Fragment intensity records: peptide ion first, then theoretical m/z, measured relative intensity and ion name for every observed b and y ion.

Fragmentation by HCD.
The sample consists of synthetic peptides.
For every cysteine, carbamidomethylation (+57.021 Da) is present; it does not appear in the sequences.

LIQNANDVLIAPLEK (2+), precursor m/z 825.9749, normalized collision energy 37
    147.113 5 <y1>
    227.175 12 <b2>
    276.155 22 <y2>
    355.234 6 <b3>
    389.239 8 <y3>
    469.277 3 <b4>
    486.292 100 <y4>
    540.314 5 <b5>
    556.322 1 <y10^2+>
    557.329 47 <y5>
    654.357 1 <b6>
    670.413 12 <y6>
    769.384 1 <b7>
    783.497 12 <y7>
    868.452 1 <b8>
    882.566 4 <y8>
    981.536 1 <b9>
    997.593 3 <y9>
    1094.620 1 <b10>
    1111.636 4 <y10>
    1165.658 1 <b11>
    1182.673 2 <y11>
    1296.716 2 <y12>
    1424.774 1 <y13>

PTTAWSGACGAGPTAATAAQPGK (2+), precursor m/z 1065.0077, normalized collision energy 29
    147.113 6 <y1>
    199.108 5 <b2>
    204.134 7 <y2>
    300.155 8 <b3>
    301.187 100 <y3>
    371.193 23 <b4>
    429.246 9 <y4>
    500.283 10 <y5>
    557.272 14 <b5>
    571.320 10 <y6>
    644.304 10 <b6>
    672.367 11 <y7>
    701.325 3 <b7>
    743.405 10 <y8>
    772.362 8 <b8>
    879.915 2 <y19^2+>
    915.434 2 <y20^2+>
    932.393 5 <b9>
    989.415 3 <b10>
    1012.542 11 <y11>
    1060.452 9 <b11>
    1069.564 24 <y12>
    1117.473 4 <b12>
    1140.601 5 <y13>
    1197.622 13 <y14>
    1315.574 2 <b14>
    1357.653 12 <y15>
    1386.611 2 <b15>
    1428.690 5 <y16>
    1457.648 2 <b16>
    1485.711 12 <y17>
    1572.744 15 <y18>
    1700.770 1 <b19>
    1758.823 4 <y19>
    1828.828 3 <b20>
    1829.860 5 <y20>

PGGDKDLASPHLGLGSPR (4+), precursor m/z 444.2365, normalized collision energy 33
    155.081 16 <b2>
    175.119 30 <y1>
    212.103 7 <b3>
    272.172 11 <y2>
    285.630 16 <b6^2+>
    327.130 14 <b4>
    342.172 11 <b7^2+>
    415.879 4 <b13^3+>
    416.225 40 <y4>
    418.741 28 <y8^2+>
    421.206 6 <b9^2+>
    467.267 35 <y9^2+>
    469.733 13 <b10^2+>
    510.783 12 <y10^2+>
    529.309 12 <y5>
    538.262 19 <b11^2+>
    546.301 14 <y11^2+>
    559.629 14 <y17^3+>
    570.252 7 <b6>
    586.331 100 <y6>
    602.844 7 <y12^2+>
    699.415 40 <y7>
    836.474 12 <y8>
    841.405 12 <b9>
    933.526 6 <y9>

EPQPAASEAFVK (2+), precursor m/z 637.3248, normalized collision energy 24
    147.113 11 <y1>
    227.103 1 <b2>
    246.181 7 <y2>
    355.161 6 <b3>
    393.250 5 <y3>
    411.721 2 <y8^2+>
    460.248 53 <y9^2+>
    464.287 6 <y4>
    524.277 9 <y10^2+>
    572.803 4 <y11^2+>
    593.329 8 <y5>
    680.361 45 <y6>
    751.398 33 <y7>
    822.436 12 <y8>
    881.400 1 <b9>
    919.488 100 <y9>
    1028.468 1 <b10>
    1047.547 5 <y10>
    1127.537 1 <b11>

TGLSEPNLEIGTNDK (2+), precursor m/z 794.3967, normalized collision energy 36
    147.113 10 <y1>
    159.076 40 <b2>
    262.140 14 <y2>
    272.160 30 <b3>
    359.193 11 <b4>
    376.183 24 <y3>
    477.230 24 <y4>
    488.235 7 <b5>
    534.252 100 <y5>
    550.783 10 <y10^2+>
    585.288 3 <b6>
    647.336 69 <y6>
    776.378 32 <y7>
    889.463 21 <y8>
    1003.505 15 <y9>
    1100.558 92 <y10>
    1229.601 5 <y11>
    1316.633 11 <y12>